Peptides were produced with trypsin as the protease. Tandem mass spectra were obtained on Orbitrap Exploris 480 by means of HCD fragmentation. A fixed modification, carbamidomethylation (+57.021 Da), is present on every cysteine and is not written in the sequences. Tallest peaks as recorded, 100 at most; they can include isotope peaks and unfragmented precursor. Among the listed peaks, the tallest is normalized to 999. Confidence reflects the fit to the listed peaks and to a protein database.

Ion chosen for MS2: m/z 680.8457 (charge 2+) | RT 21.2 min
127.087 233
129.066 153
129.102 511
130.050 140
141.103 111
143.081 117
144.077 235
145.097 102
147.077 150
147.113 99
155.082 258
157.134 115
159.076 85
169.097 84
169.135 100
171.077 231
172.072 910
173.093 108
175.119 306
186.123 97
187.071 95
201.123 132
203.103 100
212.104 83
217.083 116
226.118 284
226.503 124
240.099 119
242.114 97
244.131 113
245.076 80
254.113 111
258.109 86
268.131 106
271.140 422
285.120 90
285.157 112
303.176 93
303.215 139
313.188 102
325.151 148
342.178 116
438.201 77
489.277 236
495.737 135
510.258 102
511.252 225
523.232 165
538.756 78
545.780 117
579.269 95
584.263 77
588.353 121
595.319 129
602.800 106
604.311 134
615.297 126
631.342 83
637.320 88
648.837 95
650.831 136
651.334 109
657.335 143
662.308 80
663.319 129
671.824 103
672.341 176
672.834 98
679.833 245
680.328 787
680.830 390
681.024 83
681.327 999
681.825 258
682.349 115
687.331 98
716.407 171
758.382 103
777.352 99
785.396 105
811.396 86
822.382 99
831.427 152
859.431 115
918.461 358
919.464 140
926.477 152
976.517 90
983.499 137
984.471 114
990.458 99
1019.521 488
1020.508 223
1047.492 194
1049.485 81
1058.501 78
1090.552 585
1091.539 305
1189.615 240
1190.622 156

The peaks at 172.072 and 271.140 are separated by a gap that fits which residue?
With a residue mass of 99.068, valine (V) matches the gap of 99.068.

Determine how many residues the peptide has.
Residue count: 12.

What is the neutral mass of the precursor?
(m/z − 1.00728) × 2 = 1359.677 Da.

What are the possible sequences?
(carb)-QVATSDQVGEKR
P(correct): 85%
Runners-up: none found

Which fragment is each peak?
a1 (144.077), b1 (172.072), y1 (175.119), b2-NH3 (254.113), b2 (271.140), internal QVG (285.157), y2 (303.215), b3-NH3 (325.151), b3 (342.178), y4 (489.277), y9++ (510.258), y10++ (545.780), y5 (588.353), y11++ (595.319), precursor-NH3++ (672.341), y6 (716.407), y7 (831.427), y8 (918.461), y8 isotope (919.464), y9 (1019.521), y10 (1090.552), y11 (1189.615), y11 isotope (1190.622)

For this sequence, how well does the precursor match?
A theoretical m/z of 680.8444 puts the error at +1.9 ppm.

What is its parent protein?
L-type lectin-like domain-containing protein (SEUCBS140593_002641, A0ABP0B8Z7, Sporothrix eucalyptigena), residues 334 to 345.

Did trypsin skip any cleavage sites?
1 (after K11).

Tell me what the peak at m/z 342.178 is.
The ion b3 accounts for m/z 342.178: the first 3 residues (QVA), charge 1+.